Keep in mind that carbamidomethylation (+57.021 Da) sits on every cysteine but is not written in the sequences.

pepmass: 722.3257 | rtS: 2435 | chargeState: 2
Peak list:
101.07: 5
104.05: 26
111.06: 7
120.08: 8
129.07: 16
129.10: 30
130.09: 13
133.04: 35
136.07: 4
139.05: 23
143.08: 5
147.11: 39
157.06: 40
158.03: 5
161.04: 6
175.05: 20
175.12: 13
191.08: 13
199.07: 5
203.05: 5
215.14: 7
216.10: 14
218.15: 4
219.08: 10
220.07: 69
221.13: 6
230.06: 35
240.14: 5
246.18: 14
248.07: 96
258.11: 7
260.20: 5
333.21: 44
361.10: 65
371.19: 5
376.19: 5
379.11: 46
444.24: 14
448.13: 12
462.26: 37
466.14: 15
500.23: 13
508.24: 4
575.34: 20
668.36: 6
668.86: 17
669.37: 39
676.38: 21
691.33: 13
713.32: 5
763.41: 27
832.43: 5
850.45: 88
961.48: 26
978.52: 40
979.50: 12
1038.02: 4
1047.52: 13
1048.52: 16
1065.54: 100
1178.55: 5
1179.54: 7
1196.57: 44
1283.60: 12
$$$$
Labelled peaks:
101.07 → Q immonium
104.05 → M immonium
129.10 → y(1)-H2O
130.09 → y(1)-NH3
133.04 → a(1)
147.11 → y(1)
191.08 → SM-CO internal
215.14 → TI internal
216.10 → SQ internal
219.08 → SM internal
220.07 → a(2)
230.06 → b(2)-H2O
246.18 → y(2)
248.07 → b(2)
333.21 → y(3)
361.10 → b(3)-H2O
379.11 → b(3)
444.24 → y(4)-H2O
448.13 → b(4)-H2O
462.26 → y(4)
466.14 → b(4)
575.34 → y(5)
676.38 → y(6)
713.32 → precursor-H2O^2
763.41 → y(7)
832.43 → y(8)-H2O
850.45 → y(8)
961.48 → y(9)-NH3
978.52 → y(9)
1047.52 → y(10)-H2O
1048.52 → y(10)-NH3
1065.54 → y(10)
1179.54 → y(11)-NH3
1196.57 → y(11)
1283.60 → y(12)
Putative peptide: CSMSQSSTIESVK
Confidence: confident
Formula: C56H98N16O24S2
Intensity explained: 78%
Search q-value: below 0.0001
From protein: Reverse transcriptase domain-containing protein (MEDL_39493, A0A8S3SXN3)
Protein positions: 142-154
Protein's organism: Mytilus edulis
Observed mass: 1442.637 Da

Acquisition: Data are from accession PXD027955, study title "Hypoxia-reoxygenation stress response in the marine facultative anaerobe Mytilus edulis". Organism of origin: Mytilus edulis. Experimental condition: material: digestive gland mitochondria; extract: phosphoprotein enrichment; treatment: hypoxia-reoxygenation (10 min anoxia, 15 min reoxygenation). Proteolytic enzyme: trypsin. The spectra were recorded on Q Exactive.